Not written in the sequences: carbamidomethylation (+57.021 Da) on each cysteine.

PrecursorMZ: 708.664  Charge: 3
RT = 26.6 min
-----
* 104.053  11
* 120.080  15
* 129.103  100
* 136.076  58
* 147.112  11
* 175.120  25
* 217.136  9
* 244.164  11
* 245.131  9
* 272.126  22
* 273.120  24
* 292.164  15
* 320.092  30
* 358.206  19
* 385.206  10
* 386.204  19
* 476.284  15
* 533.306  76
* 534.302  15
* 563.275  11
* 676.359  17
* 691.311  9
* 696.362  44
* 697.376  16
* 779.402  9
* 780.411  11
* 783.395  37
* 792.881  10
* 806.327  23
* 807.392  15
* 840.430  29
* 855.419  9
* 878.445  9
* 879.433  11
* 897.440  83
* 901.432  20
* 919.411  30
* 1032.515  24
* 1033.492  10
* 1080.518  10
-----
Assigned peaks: y1 +R at 175.12, y4 +STL at 476.28, y5 +G at 533.31, y6 +Y at 696.36, y7 +S at 783.40, y8 +G at 840.43, y9 +G at 897.44, b2 +YK at 292.16, b5 +DGV at 563.28, b6 +L at 676.36, b7 +M at 807.39, b8 +A at 878.45, b10 +SD at 1080.52, y9-H2O at 879.43, int. LM-CO at 217.14, int. LM at 245.13, int. DGV at 272.13, int. DM[Oxidation]G at 320.09, int. DGVL at 385.21, immonium M at 104.05, immonium Y at 136.08
Putative IDs: {"YKDGVLMASDM[Oxidation]GGSYGSTLR": "firm, 98%"}
Modified residues: oxidation on M11 | Calculated mass: 2122.9663 Da | Protein: Proteasome subunit beta type-4 (PBG1, Q7DLR9) | Protein's organism: Arabidopsis thaliana | Neutral mass: 2122.970 Da | Order not shown by the fragments: Y1-K2, D3-V5, S9-D10, S17-L19

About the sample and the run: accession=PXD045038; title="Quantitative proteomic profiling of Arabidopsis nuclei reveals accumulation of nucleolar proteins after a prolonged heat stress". Species of origin: Arabidopsis thaliana. Protease: trypsin. Instrument used: Q Exactive Plus.